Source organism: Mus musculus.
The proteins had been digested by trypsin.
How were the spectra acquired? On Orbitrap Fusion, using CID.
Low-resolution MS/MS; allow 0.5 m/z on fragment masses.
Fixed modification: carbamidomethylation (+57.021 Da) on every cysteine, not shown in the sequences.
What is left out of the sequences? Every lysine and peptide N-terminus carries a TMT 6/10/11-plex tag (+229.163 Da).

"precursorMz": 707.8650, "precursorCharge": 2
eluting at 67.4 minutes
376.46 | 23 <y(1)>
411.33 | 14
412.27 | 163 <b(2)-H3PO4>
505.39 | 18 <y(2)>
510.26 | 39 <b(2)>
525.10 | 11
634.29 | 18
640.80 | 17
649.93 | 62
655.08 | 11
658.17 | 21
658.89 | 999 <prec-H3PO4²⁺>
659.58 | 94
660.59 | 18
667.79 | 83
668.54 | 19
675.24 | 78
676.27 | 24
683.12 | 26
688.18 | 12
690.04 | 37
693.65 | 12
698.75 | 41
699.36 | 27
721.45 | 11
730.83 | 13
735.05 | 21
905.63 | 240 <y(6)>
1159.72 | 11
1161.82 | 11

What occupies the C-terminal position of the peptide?
Lysine, written K.

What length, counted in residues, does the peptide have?
It contains 8 residues.

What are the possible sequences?
LS[Phospho]PSSEEK (confidence 99%)

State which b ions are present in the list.
b2.

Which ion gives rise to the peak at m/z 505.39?
m/z 505.39 is identified as y(2), representing the last 2 residues (EK), charge 1+.

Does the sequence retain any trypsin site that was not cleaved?
None present.

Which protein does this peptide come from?
DnaJ homolog subfamily B member 2 (Dnajb2, Q9QYI5), residues 310 to 317.